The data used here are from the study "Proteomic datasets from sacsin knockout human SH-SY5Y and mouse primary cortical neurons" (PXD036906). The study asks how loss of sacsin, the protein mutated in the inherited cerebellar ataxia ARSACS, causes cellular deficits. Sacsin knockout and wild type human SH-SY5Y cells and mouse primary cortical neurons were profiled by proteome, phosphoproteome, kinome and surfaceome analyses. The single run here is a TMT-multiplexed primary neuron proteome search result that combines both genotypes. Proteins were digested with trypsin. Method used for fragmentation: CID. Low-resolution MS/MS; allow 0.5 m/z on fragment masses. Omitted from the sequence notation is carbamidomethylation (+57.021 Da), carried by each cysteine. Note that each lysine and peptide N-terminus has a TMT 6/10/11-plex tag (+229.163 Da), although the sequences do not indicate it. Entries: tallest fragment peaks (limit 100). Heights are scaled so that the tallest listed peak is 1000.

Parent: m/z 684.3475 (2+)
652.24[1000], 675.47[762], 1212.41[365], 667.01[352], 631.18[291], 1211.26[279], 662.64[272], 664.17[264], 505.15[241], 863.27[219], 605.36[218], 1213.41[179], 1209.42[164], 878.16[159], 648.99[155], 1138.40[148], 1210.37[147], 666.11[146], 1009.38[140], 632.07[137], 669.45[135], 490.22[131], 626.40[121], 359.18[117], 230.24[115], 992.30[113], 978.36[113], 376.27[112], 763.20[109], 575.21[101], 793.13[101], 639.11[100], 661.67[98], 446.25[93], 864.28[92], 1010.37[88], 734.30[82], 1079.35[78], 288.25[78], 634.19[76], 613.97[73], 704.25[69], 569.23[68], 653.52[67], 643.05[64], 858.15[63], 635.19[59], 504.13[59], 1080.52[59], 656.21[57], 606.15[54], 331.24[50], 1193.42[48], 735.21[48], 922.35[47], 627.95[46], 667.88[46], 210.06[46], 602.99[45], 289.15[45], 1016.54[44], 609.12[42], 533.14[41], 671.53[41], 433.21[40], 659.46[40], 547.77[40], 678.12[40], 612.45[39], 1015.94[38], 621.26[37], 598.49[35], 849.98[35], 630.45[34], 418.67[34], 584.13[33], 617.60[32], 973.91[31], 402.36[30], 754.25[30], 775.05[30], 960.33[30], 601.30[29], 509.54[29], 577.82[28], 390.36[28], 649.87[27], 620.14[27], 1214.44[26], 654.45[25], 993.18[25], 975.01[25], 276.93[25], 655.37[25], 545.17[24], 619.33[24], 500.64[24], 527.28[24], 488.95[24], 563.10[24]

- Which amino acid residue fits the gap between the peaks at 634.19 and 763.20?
  The gap amounts to 129.01; the matching residue is glutamate (E) at residue mass 129.04.

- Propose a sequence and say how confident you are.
  CDEETQK
Estimated probability: 95%

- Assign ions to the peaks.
  376.27 = y1, 605.36 = y3, 734.30 = y4, 863.27 = y5, 978.36 = y6, 505.15 = b2, 634.19 = b3, 763.20 = b4, 992.30 = b6, 960.33 = y6-H2O, 675.47 = p-H2O++, 735.21 = y4 M+1, 993.18 = b6 M+1

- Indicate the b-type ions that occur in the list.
  b2, b3, b4 and b6.

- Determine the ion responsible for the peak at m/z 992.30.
  The peak at m/z 992.30 comes from b6, that is, the first 6 residues (CDEETQ), charge 1+.